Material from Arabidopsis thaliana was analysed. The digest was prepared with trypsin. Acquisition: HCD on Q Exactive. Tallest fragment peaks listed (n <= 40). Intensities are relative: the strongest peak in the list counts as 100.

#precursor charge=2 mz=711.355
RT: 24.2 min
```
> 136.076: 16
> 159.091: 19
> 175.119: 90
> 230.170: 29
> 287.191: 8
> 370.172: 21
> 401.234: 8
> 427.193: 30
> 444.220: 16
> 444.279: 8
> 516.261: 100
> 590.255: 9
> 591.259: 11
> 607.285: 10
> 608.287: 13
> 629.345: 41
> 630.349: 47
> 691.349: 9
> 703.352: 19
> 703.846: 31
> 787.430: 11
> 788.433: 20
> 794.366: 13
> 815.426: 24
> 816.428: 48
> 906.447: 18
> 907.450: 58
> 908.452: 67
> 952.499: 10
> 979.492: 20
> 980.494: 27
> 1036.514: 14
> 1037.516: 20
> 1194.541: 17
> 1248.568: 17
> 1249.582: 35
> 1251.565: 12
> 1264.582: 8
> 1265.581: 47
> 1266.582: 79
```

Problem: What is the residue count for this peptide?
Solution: Number of residues: 10.

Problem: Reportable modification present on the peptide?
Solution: Yes. Modification list: a TMT 6/10/11-plex tag on the N-terminus.

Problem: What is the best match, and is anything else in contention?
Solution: [TMT6plex]-GNDLWYGPDR (99%)

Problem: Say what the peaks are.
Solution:
* 136.076 = imm(Y)
* 159.091 = imm(W)
* 175.119 = y1
* 230.170 = tag ion
* 287.191 = b1
* 370.172 = y3-NH3
* 401.234 = b2
* 427.193 = y4-NH3
* 444.220 = y4
* 516.261 = b3
* 590.255 = y5-NH3
* 607.285 = y5
* 629.345 = b4
* 787.430 = a5
* 815.426 = b5
* 906.447 = y7

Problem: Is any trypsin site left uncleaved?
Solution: No, none.